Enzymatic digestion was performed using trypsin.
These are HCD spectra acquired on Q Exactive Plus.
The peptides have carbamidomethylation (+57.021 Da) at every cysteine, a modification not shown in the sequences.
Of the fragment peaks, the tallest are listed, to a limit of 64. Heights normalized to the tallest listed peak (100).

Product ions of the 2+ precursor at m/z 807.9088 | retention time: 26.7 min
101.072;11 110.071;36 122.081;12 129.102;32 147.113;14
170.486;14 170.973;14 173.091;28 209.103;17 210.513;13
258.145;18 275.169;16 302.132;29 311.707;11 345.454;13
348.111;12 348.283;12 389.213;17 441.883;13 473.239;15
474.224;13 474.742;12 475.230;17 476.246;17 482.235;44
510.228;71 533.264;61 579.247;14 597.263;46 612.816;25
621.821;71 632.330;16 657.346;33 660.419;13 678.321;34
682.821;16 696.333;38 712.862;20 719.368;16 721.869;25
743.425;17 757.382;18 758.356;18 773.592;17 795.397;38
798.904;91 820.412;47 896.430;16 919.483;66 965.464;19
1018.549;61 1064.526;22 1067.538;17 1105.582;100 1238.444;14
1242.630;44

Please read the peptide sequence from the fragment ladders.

Charge 2+ and m/z 807.9088 put the neutral mass of the precursor at 1613.803 Da.

For the y series, read from the C-terminus and start from water plus a proton (19.018):
y1 147.113: +128.095 = K
y2 275.169: +128.056 = Q
y3 389.213: +114.044 = N
y4 476.246: +87.033 = S
y5 533.264: +57.018 = G
y6 632.330: +99.066 = V
y7 719.368: +87.038 = S
y8 820.412: +101.044 = T
y9 919.483: +99.071 = V
y10 1018.549: +99.066 = V
y11 1105.582: +87.033 = S
y12 1242.630: +137.048 = H
Final y -> MH+: 372.18 = a gap (residues unknown)

b ladder (N-terminus first), start = proton (1.007):
b2 173.091: +172.084 = maybe A + T; order not shown
b3 302.132: +129.041 = E
b5 510.228: +208.096 = maybe A + H; order not shown
b6 597.263: +87.035 = S
b7 696.333: +99.070 = V
b8 795.397: +99.064 = V
b9 896.430: +101.033 = T

Joining the ladders at b 302.132 and y 1242.630: 71.06 = A

Together the steps give {172.084}EAHSVVTSVGSNQK, with each open stretch written as its mass.

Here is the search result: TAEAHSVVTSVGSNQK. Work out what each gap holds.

TA accounts for the 172.084 gap (calc. 172.085).
Its calculated mass is 1613.801 Da, and the precursor gives 1613.803.

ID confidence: 0.99
What each peak is: 147.11 -> y1+ +K; 275.17 -> y2+ +Q; 389.21 -> y3+ +N; 476.25 -> y4+ +S; 533.26 -> y5+ +G; 632.33 -> y6+ +V; 719.37 -> y7+ +S; 820.41 -> y8+ +T; 919.48 -> y9+ +V; 1018.55 -> y10+ +V; 1105.58 -> y11+ +S; 1242.63 -> y12+ +H; 621.82 -> y12++; 657.35 -> y13++ +A; 721.87 -> y14++ +E; 757.38 -> y15++ +A; 173.09 -> b2+ +TA; 302.13 -> b3+ +E; 510.23 -> b5+ +AH; 597.26 -> b6+ +S; 696.33 -> b7+ +V; 795.40 -> b8+ +V; 896.43 -> b9+ +T; 129.10 -> y1-H2O+; 258.15 -> y2-NH3+; 612.82 -> y12-H2O++; 712.86 -> y14-H2O++; 579.25 -> b6-H2O+; 678.32 -> b7-H2O+; 965.46 -> b10-H2O+; 1064.53 -> b11-H2O+; 482.24 -> a5+; 798.90 -> prec-H2O++; 209.10 -> AH internal; 101.07 -> immonium Q; 110.07 -> immonium H